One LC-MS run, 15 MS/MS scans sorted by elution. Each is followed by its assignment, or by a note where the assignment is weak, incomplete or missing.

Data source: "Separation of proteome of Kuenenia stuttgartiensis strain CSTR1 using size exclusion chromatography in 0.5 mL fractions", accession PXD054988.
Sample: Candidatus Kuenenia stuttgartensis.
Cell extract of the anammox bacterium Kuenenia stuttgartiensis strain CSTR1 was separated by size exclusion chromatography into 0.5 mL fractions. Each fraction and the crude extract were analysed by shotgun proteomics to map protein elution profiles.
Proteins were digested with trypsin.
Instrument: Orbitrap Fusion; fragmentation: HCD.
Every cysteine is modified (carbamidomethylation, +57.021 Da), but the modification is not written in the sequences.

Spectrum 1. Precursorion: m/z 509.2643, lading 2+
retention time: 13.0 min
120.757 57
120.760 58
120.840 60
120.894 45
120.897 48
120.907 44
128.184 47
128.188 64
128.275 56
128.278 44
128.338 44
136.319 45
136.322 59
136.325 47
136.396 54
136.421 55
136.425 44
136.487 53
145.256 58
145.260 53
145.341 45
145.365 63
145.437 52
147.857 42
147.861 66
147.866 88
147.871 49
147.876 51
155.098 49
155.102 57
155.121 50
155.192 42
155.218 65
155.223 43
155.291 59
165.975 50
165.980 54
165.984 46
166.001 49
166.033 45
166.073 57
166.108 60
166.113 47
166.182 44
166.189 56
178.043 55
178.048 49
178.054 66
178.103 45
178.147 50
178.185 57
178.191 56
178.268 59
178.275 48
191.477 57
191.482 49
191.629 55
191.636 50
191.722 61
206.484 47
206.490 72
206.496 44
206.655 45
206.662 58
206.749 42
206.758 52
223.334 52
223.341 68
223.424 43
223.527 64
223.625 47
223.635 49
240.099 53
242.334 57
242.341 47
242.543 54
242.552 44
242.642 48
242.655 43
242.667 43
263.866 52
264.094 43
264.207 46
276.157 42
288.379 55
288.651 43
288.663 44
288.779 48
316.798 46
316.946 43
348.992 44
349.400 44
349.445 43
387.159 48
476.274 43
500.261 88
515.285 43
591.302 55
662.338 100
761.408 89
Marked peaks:
* 276.16 = y2 +EK
* 476.27 = y4 +TV
* 591.30 = y5 +D
* 662.34 = y6 +A
* 761.41 = y7 +V
* 240.10 = b2-NH3
* 500.26 = precursor-H2O²⁺
Call: QQVADTVEK (medium, 70%); else something else (very low, 30%)

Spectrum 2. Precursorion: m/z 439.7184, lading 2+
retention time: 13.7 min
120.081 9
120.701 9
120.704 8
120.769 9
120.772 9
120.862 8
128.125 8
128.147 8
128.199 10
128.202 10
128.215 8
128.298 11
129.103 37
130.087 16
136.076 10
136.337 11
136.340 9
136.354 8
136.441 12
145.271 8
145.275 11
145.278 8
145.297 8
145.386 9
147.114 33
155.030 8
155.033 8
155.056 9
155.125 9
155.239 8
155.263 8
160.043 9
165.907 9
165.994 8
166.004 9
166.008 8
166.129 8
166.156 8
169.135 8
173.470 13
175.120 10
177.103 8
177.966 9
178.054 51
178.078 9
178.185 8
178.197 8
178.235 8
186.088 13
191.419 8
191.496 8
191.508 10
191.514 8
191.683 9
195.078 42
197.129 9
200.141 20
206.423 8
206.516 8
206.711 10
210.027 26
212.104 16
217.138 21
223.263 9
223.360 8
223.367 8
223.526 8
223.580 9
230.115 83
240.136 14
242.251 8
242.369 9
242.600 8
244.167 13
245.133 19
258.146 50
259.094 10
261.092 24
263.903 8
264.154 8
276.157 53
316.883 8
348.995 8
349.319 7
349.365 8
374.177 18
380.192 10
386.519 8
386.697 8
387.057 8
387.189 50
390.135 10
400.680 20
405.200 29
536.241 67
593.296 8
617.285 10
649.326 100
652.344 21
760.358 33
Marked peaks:
* 147.11 = y1 +K
* 276.16 = y2 +E
* 405.20 = y3 +E
* 536.24 = y4 +M
* 649.33 = y5 +I
* 230.12 = b2 +TQ
* 129.10 = y1-H2O
* 130.09 = y1-NH3
* 258.15 = y2-H2O
* 387.19 = y3-H2O
* 760.36 = y6-NH3
* 380.19 = y6-H2O²⁺
* 212.10 = b2-H2O
* 374.18 = internal IME
* 390.14 = internal MEE
Call: TQIMEEK (fairly high, 95%)

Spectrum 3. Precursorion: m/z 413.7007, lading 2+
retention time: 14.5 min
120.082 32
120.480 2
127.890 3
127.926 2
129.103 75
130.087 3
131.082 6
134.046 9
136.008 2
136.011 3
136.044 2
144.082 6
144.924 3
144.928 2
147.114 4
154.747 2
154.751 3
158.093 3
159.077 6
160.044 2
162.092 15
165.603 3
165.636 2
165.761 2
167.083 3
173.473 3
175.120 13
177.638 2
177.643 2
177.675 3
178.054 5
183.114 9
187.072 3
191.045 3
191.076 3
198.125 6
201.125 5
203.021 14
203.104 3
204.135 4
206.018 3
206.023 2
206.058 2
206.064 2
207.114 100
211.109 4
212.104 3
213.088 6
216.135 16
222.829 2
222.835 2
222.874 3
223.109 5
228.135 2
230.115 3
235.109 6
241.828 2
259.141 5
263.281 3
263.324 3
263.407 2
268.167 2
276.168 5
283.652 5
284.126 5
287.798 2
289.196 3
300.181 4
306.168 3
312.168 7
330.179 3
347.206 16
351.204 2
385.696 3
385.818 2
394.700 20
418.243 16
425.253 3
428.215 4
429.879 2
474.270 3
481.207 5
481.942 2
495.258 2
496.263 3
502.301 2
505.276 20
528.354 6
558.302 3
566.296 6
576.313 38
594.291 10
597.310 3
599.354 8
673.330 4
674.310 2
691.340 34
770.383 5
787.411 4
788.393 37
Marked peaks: no assignments
Call: unidentified
Some peaks fit a peptide that may have been co-isolated: SFSKPNASAATR/3 at m/z 412.88, with y1 175.12, b2 235.11, y2 276.17, y3 347.21, y4 418.24, y5 505.28, y6 576.31, y8 787.41

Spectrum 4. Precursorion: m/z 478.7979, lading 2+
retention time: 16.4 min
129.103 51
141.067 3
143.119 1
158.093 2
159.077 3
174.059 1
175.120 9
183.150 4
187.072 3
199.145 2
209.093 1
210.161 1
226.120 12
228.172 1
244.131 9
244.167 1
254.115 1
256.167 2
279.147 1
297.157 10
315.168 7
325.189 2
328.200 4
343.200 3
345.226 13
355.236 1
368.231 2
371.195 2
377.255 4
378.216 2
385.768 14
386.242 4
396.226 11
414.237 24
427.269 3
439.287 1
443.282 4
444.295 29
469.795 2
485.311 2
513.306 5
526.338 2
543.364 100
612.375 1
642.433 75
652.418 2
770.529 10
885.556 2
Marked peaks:
* 175.12 = y1 +R
* 345.23 = y3 +GL
* 444.30 = y4 +V
* 543.36 = y5 +V
* 386.24 = y7²⁺ +ID
* 414.24 = b4
* 513.31 = b5 +V
* 612.38 = b6 +V
* 158.09 = y1-NH3
* 328.20 = y3-NH3
* 427.27 = y4-NH3
* 526.34 = y5-NH3
* 396.23 = b4-H2O
* 485.31 = a5
* 469.80 = precursor-H2O²⁺
* 199.15 = internal VV
* 256.17 = internal VVG
* 371.20 = internal DVVG
Call: GKIDVVGLR (low, 55%); else something else (low, 45%)

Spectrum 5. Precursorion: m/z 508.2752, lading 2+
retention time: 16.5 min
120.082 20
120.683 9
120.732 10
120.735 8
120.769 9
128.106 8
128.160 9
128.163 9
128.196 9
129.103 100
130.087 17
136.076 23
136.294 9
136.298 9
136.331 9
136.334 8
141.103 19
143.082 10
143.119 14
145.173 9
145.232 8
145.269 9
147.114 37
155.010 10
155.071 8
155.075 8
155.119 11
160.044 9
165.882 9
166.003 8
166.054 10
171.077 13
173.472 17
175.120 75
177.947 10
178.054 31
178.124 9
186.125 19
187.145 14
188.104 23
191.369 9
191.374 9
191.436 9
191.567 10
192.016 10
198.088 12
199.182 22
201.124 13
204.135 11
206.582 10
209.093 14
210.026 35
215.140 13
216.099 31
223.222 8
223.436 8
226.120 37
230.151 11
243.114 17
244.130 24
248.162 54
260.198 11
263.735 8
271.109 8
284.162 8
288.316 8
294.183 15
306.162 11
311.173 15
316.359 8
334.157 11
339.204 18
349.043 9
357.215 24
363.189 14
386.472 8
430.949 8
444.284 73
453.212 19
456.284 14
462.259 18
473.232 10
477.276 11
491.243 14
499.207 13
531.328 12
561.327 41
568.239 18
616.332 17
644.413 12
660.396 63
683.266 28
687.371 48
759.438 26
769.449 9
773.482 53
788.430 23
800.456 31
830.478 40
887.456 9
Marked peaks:
* 147.11 = y1 +K
* 260.20 = y2 +I
* 444.28 = y4 +PS
* 616.33 = y6 +GD
* 687.37 = y7 +A
* 800.46 = y8 +L
* 216.10 = b2 +NT
* 129.10 = y1-H2O
* 130.09 = y1-NH3
* 198.09 = b2-H2O
* 311.17 = b3-H2O
* 188.10 = a2
Call: NTLAGDPSIK (fairly high, 95%)

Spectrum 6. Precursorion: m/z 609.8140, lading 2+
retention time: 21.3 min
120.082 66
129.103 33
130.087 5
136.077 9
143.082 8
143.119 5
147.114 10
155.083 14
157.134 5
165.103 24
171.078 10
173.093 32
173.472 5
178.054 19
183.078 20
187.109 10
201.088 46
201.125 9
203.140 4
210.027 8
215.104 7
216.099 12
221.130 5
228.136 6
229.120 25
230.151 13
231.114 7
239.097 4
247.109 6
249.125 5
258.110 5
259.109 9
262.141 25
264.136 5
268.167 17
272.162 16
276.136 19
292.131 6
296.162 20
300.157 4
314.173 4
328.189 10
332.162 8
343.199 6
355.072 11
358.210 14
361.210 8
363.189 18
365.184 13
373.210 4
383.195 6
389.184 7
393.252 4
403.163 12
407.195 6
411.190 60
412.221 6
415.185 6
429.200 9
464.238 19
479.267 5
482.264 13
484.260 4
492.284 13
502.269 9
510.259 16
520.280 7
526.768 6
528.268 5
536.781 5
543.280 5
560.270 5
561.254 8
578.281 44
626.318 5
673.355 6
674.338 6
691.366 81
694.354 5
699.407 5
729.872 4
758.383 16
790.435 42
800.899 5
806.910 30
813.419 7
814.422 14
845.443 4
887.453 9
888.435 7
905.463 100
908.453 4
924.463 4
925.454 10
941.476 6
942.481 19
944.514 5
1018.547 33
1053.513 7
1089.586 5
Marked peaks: no assignments
Call: none found

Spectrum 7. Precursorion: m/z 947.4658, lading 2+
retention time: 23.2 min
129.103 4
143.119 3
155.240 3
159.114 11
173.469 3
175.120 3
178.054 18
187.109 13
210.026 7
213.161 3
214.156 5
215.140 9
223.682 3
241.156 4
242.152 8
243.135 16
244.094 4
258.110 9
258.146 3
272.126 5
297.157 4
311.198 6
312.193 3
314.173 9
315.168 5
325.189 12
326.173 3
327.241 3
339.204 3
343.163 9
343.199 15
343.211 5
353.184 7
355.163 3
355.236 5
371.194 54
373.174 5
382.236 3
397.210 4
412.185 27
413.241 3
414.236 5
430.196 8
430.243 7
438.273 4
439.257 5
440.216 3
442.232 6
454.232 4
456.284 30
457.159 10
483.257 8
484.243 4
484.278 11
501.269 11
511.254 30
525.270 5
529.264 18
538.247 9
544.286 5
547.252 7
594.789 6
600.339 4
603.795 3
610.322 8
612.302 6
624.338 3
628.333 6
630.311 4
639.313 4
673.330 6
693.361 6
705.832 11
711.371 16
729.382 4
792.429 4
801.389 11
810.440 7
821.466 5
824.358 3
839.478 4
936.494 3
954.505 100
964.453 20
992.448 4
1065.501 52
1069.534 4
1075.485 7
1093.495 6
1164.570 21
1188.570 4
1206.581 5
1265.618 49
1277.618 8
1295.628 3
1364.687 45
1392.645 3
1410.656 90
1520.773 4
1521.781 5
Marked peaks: no assignments
Call: unidentified
Some peaks fit a peptide that may have been co-isolated: SVADGVVTVTYQENSPAR/2 at m/z 946.97, with y1 175.12, b2 187.11, b3 258.15, y3 343.21, b4 373.17, b5 430.20, y4 430.24, b6 529.26, y5 544.29, b7 628.33, y6 673.33, b8 729.38, y7 801.39, y8 964.45, y9 1065.50, y10 1164.57, y11 1265.62, y12 1364.69, y14 1520.77

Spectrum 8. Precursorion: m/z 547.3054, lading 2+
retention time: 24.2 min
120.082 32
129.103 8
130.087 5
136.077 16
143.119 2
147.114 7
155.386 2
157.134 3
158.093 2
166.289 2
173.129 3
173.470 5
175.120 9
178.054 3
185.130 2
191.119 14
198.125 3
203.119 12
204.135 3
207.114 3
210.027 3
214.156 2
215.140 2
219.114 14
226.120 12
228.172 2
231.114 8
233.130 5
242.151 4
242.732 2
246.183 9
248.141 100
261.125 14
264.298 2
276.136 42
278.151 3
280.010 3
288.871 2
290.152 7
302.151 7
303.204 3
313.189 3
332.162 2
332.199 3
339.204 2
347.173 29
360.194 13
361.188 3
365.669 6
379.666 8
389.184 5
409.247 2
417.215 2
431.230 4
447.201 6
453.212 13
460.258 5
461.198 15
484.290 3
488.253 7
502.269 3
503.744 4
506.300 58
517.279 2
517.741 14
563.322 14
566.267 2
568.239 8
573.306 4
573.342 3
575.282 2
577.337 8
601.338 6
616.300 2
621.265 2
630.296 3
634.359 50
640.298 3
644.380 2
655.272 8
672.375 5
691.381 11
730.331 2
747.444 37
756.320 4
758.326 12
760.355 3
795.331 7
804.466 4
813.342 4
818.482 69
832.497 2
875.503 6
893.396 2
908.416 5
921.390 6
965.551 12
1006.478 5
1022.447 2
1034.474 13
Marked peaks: no assignments
Call: no reliable match

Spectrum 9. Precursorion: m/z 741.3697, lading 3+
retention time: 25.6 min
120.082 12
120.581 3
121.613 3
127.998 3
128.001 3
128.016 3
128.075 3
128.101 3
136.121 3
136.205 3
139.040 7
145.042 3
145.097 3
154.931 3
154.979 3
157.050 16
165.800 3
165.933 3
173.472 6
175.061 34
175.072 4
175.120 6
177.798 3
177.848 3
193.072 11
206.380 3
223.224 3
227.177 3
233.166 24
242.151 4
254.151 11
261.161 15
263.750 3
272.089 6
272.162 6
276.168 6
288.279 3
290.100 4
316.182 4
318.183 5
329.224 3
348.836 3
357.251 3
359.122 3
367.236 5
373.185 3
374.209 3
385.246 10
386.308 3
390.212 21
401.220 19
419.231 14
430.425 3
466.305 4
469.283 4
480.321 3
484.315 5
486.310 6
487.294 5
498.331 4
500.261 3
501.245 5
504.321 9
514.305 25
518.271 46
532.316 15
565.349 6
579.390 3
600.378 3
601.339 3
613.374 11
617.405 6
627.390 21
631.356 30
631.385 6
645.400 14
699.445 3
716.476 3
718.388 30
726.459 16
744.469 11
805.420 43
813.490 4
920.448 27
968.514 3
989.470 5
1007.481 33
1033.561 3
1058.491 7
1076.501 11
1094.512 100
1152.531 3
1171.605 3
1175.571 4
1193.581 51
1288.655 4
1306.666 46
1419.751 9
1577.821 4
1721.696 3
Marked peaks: no assignments
Call: no confident match

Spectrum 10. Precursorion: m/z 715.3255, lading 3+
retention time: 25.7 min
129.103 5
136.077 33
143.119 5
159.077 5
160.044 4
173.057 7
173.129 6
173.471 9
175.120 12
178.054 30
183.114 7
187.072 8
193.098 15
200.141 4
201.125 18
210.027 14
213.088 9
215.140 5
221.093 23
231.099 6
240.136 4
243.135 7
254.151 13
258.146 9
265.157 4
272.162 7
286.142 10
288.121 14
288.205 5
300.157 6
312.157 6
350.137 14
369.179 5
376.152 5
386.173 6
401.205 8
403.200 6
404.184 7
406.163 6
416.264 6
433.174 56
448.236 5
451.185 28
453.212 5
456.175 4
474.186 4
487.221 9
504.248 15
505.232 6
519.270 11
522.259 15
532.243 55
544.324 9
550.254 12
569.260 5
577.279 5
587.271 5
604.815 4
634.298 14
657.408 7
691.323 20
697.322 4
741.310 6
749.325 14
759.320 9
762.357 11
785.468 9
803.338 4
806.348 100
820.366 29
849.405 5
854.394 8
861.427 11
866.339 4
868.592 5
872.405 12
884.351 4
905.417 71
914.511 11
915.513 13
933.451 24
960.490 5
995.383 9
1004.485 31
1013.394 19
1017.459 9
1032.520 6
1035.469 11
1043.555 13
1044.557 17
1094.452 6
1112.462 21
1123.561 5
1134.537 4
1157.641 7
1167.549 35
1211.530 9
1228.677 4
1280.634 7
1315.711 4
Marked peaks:
* 175.12 = y1 +R
* 288.21 = y2 +I
* 448.24 = y3 +C
* 577.28 = y4 +E
* 691.32 = y5 +N
* 820.37 = y6 +E
* 933.45 = y7 +I
* 1032.52 = y8 +V
* 884.35 = b7
* 1013.39 = b8 +E
* 1112.46 = b9 +V
* 1211.53 = b10 +V
* 803.34 = y6-NH3
* 866.34 = b7-H2O
* 995.38 = b8-H2O
* 1094.45 = b9-H2O
Call: EMDIHEEEVVIENECIR (fairly high, 90%)

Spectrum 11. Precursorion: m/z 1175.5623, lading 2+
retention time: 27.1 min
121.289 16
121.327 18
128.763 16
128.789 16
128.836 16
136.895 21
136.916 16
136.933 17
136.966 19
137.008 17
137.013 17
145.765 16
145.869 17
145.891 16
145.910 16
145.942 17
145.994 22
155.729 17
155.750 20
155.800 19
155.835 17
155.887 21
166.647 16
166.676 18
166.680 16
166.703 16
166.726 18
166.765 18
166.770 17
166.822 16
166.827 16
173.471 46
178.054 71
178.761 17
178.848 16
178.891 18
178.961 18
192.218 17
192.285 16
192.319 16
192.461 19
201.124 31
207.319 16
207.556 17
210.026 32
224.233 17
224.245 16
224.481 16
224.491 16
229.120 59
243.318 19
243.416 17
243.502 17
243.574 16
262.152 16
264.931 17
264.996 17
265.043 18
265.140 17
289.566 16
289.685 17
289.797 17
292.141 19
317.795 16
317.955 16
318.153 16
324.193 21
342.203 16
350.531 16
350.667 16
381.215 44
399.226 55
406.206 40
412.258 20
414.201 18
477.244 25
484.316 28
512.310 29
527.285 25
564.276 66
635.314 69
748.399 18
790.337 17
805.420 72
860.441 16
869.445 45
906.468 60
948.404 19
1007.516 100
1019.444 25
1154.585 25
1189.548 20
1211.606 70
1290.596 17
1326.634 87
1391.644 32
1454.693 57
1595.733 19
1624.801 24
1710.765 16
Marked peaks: no assignments
Call: not identified

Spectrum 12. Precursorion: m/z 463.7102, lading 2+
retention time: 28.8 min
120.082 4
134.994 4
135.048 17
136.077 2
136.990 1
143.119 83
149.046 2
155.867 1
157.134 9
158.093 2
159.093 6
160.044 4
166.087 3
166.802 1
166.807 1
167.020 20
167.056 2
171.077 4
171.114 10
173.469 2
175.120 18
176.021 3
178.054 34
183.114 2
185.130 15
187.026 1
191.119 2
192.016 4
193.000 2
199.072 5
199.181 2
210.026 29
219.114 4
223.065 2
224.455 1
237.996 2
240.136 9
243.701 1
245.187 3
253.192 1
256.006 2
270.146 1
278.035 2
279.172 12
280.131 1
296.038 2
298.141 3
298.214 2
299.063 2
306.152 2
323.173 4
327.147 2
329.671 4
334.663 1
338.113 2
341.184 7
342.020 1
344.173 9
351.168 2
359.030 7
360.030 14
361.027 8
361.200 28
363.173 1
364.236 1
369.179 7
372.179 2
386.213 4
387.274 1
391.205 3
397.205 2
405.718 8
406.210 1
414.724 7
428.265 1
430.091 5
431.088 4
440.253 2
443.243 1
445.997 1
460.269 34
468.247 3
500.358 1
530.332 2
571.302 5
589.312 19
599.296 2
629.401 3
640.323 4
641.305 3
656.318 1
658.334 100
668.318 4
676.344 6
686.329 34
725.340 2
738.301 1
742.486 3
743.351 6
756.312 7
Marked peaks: no assignments
Call: not identified

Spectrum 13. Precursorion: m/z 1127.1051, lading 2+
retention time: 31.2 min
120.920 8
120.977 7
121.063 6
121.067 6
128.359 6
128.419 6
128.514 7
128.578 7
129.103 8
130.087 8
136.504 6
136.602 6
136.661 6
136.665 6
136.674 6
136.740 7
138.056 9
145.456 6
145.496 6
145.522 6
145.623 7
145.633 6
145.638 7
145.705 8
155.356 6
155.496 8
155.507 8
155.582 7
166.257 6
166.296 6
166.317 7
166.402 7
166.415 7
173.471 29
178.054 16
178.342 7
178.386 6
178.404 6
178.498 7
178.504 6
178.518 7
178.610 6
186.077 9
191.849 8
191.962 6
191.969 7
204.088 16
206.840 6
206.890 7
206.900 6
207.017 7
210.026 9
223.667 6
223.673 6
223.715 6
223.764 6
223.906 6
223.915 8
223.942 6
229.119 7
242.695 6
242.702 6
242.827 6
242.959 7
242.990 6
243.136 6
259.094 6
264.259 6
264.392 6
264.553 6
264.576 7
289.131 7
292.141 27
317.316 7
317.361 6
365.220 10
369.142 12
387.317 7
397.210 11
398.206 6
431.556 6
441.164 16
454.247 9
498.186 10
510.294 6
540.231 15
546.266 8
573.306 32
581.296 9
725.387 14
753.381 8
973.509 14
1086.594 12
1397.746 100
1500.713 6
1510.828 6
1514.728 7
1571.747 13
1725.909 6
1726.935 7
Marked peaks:
* 546.27 = y4
* 973.51 = y9
* 1086.59 = y10 +I
* 1397.75 = y13 +PVD
* 1510.83 = y14 +I
* 1725.91 = y16 +NT
* 229.12 = b2 +EV
* 397.21 = b4-H2O
* 510.29 = b5-H2O
* 725.39 = b7-H2O
Call: EVVSINTIPVDIGGITVEQNR (fairly high, 90%)

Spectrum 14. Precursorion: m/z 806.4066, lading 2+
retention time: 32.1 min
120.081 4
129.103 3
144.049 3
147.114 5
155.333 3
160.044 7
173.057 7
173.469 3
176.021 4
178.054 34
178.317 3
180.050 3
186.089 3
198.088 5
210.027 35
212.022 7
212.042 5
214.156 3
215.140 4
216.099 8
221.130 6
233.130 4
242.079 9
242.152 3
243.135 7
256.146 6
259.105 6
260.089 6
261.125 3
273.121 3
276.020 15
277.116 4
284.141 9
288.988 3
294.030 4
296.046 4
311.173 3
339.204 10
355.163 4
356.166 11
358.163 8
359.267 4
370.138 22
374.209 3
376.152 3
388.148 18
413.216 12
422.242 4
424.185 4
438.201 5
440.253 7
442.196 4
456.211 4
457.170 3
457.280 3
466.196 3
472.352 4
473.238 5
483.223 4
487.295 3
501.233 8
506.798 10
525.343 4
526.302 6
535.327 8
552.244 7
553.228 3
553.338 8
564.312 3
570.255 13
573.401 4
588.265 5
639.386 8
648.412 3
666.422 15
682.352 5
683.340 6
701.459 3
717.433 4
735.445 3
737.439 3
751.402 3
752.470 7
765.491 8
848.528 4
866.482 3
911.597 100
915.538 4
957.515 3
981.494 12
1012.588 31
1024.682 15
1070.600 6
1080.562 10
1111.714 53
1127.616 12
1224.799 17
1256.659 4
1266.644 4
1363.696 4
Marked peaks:
* 147.11 = y1 +K
* 751.40 = y6
* 981.49 = y8 +TE
* 1080.56 = y9 +V
* 1266.64 = y10 +W
* 1363.70 = y11 +P
* 682.35 = y11²⁺
* 129.10 = y1-H2O
* 221.13 = a2
* 120.08 = immonium F
Call: TFPWVTESQEFLK (fairly high, 85%); else something else (very low, 15%)
Likely co-fragmented peptide: DGSQISIPLQTILVK/2 at m/z 806.47, with b2 173.06, b3 260.09, y3 359.27, b4 388.15, y4 472.35, b5 501.23, y5 573.40, b6 588.27, y6 701.46, y8 911.60, y9 1024.68, y10 1111.71, y11 1224.80

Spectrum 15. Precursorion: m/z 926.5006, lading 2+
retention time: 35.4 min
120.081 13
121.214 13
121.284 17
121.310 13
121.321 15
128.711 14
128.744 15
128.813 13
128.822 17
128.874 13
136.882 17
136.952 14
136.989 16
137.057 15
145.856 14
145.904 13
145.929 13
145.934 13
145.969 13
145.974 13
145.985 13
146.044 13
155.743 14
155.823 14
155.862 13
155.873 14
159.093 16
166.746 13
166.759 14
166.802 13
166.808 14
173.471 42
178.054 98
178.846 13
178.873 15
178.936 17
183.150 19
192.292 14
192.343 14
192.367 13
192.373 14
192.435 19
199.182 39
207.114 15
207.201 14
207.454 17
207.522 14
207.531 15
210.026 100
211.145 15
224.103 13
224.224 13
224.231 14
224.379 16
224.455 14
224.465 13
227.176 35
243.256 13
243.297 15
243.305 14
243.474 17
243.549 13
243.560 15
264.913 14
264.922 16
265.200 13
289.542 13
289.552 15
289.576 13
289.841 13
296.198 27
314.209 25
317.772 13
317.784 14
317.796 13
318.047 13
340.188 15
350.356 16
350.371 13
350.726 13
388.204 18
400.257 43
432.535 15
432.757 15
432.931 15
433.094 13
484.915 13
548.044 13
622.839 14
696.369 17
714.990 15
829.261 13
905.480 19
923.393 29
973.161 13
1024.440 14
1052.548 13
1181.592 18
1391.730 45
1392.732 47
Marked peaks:
* 400.26 = y4
* 905.48 = y9
* 1052.55 = y10 +F
* 1181.59 = y11 +E
* 1391.73 = y13 +PI
* 696.37 = y13²⁺
* 227.18 = b2 +LI
* 314.21 = b3 +S
* 296.20 = b3-H2O
* 199.18 = a2
* 120.08 = immonium F
* 1392.73 = y13 13C
Call: LISFPIEFSMSSLPGVK (fairly high, 90%)